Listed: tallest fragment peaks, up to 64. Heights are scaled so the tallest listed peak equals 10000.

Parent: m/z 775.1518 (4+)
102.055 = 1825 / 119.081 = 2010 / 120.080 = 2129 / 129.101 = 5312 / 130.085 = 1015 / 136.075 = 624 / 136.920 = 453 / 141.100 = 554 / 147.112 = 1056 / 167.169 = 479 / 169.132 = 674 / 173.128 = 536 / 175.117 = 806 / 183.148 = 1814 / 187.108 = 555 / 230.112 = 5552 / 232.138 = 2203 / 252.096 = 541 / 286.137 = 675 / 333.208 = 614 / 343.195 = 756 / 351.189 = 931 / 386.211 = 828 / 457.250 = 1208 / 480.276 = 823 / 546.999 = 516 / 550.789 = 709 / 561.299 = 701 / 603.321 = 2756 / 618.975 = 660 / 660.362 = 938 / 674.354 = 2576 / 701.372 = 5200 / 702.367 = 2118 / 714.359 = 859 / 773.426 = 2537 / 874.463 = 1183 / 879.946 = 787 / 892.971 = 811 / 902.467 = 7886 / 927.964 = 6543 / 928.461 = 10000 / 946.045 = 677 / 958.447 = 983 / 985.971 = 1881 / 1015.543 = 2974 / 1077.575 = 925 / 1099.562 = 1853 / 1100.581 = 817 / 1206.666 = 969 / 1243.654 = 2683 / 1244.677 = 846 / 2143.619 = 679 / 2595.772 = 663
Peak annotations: 102.055: imm(E), 120.080: imm(F), 175.117: y1, 232.138: y2, 286.137: internal DAV, 351.189: y7++, 386.211: y4, 457.250: y5, 603.321: b5, 618.975: y17+++, 674.354: b6, 701.372: y7, 714.359: y13++, 773.426: b7, 902.467: b8, 927.964: y17++, 928.461: y17++ isotope, 958.447: y9, 1015.543: b9, 1243.654: b11
Proposed peptide: FLRADAVEILDPSKDRIEAPC[Carbamidomethyl]PFAGPGR [90%]
Formula: C137H217N39O41S
Theoretical neutral mass: 3096.5815 Da
Taxon: Streptomyces coelicolor
Order taken from the database: F1-D5, L10-D11, P12-D15, R16-A19, P20-C21, P22-F23, G25-P26

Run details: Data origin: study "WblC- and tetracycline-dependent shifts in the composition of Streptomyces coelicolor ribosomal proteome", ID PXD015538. The sample derives from Streptomyces coelicolor A3(2). Sample conditions: strain: A3(2); material: 70S ribosome fraction; genotype: wblC deletion mutant; treatment: tetracycline; dose: 0.25 µg/ml; time: 2 h. The proteins underwent trypsin digestion. Instrument used: Q Exactive. Fragmentation used: HCD.